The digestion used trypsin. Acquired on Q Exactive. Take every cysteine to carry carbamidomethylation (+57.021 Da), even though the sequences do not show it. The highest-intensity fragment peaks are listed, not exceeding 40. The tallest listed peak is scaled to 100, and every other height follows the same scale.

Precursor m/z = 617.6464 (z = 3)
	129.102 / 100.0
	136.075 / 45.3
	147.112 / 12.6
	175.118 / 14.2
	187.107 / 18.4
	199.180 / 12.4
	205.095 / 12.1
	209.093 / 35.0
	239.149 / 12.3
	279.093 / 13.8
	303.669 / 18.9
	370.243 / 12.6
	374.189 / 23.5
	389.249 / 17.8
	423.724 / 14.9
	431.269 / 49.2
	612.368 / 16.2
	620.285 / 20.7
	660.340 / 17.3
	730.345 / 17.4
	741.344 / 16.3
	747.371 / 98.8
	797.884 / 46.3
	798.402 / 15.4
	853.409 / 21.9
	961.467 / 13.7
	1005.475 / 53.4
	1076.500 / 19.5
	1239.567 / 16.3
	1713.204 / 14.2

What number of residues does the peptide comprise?
15 residues.

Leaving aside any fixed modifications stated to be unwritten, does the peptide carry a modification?
No, none.

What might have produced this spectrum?
KQLLEYDDVSNDQRK (prob. 0.99)

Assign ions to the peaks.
[(129.102, "y1-H2O+"), (136.075, "Imm-Y"), (147.112, "y1+"), (187.107, "int VS"), (239.149, "b2-H2O+"), (370.243, "b3+"), (374.189, "y6++"), (423.724, "y7++"), (431.269, "y3+"), (612.368, "b5+"), (620.285, "y10++"), (660.340, "y5+"), (730.345, "y6-NH3+"), (741.344, "y12++"), (747.371, "y6+"), (797.884, "y13++"), (853.409, "y14-NH3++"), (961.467, "y8+"), (1005.475, "b8+"), (1076.500, "y9+"), (1239.567, "y10+")]

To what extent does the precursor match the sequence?
Calculated m/z 617.6463 implies an error of +0.2 ppm.

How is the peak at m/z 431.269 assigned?
The signal at m/z 431.269 is annotated y3+: the last 3 residues (QRK), charge 1+.